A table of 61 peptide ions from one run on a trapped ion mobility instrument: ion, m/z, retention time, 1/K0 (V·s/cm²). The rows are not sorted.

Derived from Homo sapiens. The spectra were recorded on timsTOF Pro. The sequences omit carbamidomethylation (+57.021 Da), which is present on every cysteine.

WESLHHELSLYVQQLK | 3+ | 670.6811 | 64.6 min | 0.910
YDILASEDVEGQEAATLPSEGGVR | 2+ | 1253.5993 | 69.7 min | 1.330
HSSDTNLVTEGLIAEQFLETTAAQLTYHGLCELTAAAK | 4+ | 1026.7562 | 114.3 min | 1.036
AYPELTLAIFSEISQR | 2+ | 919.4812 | 100.8 min | 1.148
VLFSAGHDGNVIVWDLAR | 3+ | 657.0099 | 78.4 min | 0.955
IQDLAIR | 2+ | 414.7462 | 36.0 min | 0.780
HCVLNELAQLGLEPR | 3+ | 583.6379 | 72.7 min | 0.877
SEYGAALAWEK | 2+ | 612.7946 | 50.2 min | 0.920
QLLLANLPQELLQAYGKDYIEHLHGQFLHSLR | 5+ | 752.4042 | 102.1 min | 0.976
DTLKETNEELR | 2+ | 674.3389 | 27.1 min | 0.987
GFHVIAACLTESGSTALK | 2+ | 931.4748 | 58.1 min | 1.145
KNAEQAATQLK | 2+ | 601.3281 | 15.3 min | 0.918
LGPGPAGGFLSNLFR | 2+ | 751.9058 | 92.6 min | 1.035
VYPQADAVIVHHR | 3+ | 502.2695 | 32.0 min | 0.780
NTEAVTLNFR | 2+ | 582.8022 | 47.8 min | 0.905
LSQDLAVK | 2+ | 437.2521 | 28.3 min | 0.795
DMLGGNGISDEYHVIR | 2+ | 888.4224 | 58.6 min | 1.101
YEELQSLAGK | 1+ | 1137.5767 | 40.7 min | 1.195
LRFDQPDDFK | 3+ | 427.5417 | 43.6 min | 0.774
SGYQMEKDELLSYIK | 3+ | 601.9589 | 64.6 min | 0.871
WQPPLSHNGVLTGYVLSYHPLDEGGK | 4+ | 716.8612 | 76.3 min | 0.989
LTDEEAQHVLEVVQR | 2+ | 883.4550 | 57.2 min | 1.141
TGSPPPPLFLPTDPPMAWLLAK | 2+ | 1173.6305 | 107.5 min | 1.281
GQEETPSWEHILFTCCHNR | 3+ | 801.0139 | 60.3 min | 0.997
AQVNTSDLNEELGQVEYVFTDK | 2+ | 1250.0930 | 90.4 min | 1.311
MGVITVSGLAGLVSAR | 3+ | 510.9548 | 87.3 min | 0.858
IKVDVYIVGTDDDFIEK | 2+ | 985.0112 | 72.9 min | 1.197
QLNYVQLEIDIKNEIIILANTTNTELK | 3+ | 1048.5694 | 109.3 min | 1.101
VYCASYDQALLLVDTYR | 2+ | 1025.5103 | 82.6 min | 1.209
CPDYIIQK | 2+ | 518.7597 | 34.1 min | 0.847
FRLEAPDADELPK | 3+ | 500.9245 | 55.3 min | 0.875
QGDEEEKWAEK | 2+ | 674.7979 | 21.1 min | 0.967
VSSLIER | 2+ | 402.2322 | 27.1 min | 0.773
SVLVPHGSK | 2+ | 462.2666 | 15.6 min | 0.822
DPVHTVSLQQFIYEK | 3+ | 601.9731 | 68.5 min | 0.793
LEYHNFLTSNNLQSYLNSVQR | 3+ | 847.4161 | 78.1 min | 0.986
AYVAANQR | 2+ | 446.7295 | 12.3 min | 0.810
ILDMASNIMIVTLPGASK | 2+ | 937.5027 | 92.6 min | 1.118
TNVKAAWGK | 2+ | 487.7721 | 17.8 min | 0.843
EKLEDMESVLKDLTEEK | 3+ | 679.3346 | 77.3 min | 0.964
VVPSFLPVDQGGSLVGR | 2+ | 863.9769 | 76.6 min | 1.125
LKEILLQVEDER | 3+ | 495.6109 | 52.6 min | 0.815
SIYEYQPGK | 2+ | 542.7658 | 33.7 min | 0.860
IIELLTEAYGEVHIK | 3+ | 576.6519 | 78.6 min | 0.910
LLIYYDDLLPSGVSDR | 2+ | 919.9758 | 86.6 min | 1.151
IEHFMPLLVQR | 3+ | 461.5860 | 59.7 min | 0.773
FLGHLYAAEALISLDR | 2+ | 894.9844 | 81.0 min | 1.145
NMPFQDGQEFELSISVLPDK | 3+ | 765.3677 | 93.3 min | 0.981
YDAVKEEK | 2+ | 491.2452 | 3.7 min | 0.838
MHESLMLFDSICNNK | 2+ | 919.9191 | 65.1 min | 1.139
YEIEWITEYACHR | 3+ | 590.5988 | 69.2 min | 0.872
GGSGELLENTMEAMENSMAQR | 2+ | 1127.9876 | 87.5 min | 1.221
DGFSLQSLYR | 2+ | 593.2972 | 69.8 min | 0.908
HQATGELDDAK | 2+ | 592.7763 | 11.7 min | 0.908
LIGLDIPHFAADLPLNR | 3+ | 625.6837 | 89.5 min | 0.878
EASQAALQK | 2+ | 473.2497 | 10.7 min | 0.802
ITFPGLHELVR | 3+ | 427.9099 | 64.8 min | 0.787
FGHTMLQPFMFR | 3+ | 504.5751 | 68.0 min | 0.848
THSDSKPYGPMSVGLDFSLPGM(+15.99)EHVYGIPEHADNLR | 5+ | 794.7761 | 72.7 min | 1.059
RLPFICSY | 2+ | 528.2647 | 62.8 min | 0.860
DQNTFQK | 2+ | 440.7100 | 9.2 min | 0.775